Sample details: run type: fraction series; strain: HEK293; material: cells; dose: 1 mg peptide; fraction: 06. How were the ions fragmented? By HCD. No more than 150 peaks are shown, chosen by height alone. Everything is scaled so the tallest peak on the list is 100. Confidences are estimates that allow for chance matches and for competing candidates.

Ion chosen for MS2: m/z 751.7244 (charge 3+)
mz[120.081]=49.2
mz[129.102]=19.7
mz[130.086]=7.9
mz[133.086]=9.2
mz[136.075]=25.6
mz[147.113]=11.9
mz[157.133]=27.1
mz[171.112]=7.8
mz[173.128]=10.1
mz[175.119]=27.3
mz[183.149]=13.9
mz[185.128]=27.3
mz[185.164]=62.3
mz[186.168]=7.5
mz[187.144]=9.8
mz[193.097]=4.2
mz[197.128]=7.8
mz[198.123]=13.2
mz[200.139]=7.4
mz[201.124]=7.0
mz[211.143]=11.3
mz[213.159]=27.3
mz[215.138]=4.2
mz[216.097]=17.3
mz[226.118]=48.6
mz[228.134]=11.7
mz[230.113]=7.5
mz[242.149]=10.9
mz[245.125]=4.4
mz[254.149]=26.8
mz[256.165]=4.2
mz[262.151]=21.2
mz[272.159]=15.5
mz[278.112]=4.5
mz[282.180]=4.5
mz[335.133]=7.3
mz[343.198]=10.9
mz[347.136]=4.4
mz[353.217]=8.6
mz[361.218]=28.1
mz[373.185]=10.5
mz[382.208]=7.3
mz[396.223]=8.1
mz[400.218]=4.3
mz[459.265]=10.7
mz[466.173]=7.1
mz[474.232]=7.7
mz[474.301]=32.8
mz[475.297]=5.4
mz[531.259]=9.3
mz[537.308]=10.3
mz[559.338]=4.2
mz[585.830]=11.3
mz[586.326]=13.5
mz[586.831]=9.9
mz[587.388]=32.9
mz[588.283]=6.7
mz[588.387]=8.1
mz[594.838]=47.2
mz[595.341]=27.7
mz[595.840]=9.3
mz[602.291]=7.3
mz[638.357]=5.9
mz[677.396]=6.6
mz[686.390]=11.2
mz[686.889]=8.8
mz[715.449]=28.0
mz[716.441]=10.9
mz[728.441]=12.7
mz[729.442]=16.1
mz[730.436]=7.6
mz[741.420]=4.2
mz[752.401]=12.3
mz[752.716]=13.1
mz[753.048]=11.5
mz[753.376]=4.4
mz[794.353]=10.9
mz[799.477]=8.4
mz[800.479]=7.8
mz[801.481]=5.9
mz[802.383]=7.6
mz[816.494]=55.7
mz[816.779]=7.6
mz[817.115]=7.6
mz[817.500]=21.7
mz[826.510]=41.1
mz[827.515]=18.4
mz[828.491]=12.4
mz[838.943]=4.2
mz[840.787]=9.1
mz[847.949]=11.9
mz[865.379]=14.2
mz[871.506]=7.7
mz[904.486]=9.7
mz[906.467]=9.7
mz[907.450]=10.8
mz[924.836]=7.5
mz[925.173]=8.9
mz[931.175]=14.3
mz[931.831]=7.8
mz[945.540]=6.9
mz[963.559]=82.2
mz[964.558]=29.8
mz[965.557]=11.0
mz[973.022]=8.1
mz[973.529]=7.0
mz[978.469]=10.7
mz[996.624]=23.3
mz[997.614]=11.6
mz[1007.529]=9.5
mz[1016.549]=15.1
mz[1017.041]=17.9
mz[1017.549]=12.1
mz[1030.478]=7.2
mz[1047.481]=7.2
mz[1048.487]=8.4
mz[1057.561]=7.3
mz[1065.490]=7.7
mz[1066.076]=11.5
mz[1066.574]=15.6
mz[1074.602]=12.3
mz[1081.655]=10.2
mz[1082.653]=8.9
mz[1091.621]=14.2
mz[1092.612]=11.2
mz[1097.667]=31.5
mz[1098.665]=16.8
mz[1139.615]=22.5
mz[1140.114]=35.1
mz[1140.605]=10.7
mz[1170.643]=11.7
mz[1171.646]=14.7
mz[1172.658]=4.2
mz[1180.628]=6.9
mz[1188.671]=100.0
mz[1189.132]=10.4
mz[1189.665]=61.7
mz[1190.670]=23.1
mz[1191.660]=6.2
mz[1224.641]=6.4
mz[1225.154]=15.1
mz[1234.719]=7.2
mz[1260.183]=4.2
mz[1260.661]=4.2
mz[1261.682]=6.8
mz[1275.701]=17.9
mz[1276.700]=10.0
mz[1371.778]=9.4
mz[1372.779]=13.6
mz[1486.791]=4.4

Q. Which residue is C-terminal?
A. Arginine, i.e. R.

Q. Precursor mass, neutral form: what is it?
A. The expression (m/z − 1.00728) × 3 evaluates to 2252.151 Da.

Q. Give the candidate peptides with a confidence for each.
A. ALSQMGYNLSPQFTQLLVSR
Confidence: secure, 99%

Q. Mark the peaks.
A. 175.119: y1 +R | 262.151: y2 +S | 361.218: y3 +V | 474.301: y4 +L | 587.388: y5 +L | 715.449: y6 +Q | 816.494: y7 +T | 963.559: y8 +F | 1091.621: y9 +Q | 1188.671: y10 +P | 594.838: y10++ | 1275.701: y11 +S | 638.357: y11++ | 185.128: b2 +AL | 272.159: b3 +S | 400.218: b4 +Q | 531.259: b5 +M | 588.283: b6 +G | 865.379: b8 +YN | 978.469: b9 +L | 1065.490: b10 +S | 245.125: y2-NH3 | 945.540: y8-H2O | 1074.602: y9-NH3 | 537.308: y9-H2O++ | 1171.646: y10-NH3 | 585.830: y10-H2O++ | 586.326: y10-NH3++ | 686.390: y12-NH3++ | 254.149: b3-H2O | 382.208: b4-H2O | 1047.481: b10-H2O | 157.133: a2 | 173.128: int LS-CO | 185.164: int LV-CO | 198.123: int PQ-CO | 200.139: int NL-CO | 201.124: int LS | 213.159: int LV | 216.097: int SQ | 226.118: int PQ | 228.134: int NL | 230.113: int TQ | 242.149: int QL | 278.112: int YN | 335.133: int GYN | 343.198: int TQL | 347.136: int SQM | 373.185: int PQF | 466.173: int MGYN | 474.232: int PQFT | 602.291: int PQFTQ | 120.081: F immonium | 136.075: Y immonium | 186.168: int LV-CO isotope | 586.831: y10-NH3++ isotope | 588.387: y5 isotope | 595.341: y10++ isotope | 595.840: y10++ 2nd isotope | 686.889: y12-NH3++ isotope | 817.500: y7 isotope | 964.558: y8 isotope | 965.557: y8 2nd isotope | 1048.487: b10-H2O isotope | 1172.658: y10-NH3 isotope | 1189.665: y10 isotope | 1190.670: y10 2nd isotope | 1276.700: y11 isotope

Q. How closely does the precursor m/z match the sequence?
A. The calculated value is m/z 751.7281, and the resulting error is -4.9 ppm.

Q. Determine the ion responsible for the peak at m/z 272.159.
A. The peak at m/z 272.159 comes from b3, that is, the first 3 residues (ALS), charge 1+.

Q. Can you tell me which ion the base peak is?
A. The identity of the m/z 1188.671 peak is y10: the last 10 residues (PQFTQLLVSR), charge 1+.

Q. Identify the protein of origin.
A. Peflin (PEF1, Q9UBV8), residues 209 to 228.